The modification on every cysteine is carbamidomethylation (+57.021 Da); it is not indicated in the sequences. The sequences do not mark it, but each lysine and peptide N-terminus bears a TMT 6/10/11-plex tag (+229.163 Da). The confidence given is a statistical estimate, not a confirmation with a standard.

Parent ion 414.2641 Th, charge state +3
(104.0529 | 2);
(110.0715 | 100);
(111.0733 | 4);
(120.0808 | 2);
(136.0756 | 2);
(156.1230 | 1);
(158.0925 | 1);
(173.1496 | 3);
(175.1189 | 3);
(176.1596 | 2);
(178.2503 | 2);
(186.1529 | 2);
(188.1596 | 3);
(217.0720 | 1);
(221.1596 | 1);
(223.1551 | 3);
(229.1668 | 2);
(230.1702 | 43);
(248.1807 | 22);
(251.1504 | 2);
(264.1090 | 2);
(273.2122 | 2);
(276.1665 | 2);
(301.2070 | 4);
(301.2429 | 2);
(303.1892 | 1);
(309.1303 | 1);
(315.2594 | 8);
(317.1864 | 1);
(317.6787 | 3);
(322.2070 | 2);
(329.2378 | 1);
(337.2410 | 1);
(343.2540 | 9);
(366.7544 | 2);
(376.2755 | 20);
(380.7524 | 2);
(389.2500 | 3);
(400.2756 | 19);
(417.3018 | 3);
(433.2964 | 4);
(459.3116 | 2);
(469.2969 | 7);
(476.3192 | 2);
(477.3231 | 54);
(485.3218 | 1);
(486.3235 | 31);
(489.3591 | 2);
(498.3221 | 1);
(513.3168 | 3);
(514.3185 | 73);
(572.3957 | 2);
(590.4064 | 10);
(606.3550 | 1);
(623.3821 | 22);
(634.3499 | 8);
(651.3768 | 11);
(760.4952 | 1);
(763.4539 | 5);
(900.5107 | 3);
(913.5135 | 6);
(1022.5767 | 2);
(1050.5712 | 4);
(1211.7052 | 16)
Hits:
1. IGNHITK: 0.98
PTMs: only the fixed ones | Molecular formula: C50[13C]8H99N13[15N]2O14 | Precursor error: -0.0 ppm | Bonds covered: 6 of 6 | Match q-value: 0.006 | Protein match: Insulin-degrading enzyme (IDE, P14735) | Position in protein: 50-56
Peak identities:
110.0715 imm(H)
514.3185 b3+
477.3231 y2+
230.1702 cleaved tag
486.3235 a3+
623.3821 a4+
376.2755 y1+
400.2756 b2+
651.3768 b4+
590.4064 y3+
343.2540 b1+
315.2594 a1+
634.3499 b4-NH3+
111.0733 imm(H) M+1
223.1551 int HI-CO
317.6787 b4-NH3++
459.3116 y2-H2O+
572.3957 y3-H2O+
251.1504 int HI
309.1303 int GNH
317.1864 b4-H2O++

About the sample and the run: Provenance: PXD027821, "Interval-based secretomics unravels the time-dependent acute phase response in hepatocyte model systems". Species of origin: Homo sapiens. Conditions of this sample: material: secretome (cell culture supernatant). Peptides were produced with trypsin as the protease. Mass spectrometer used: Q Exactive.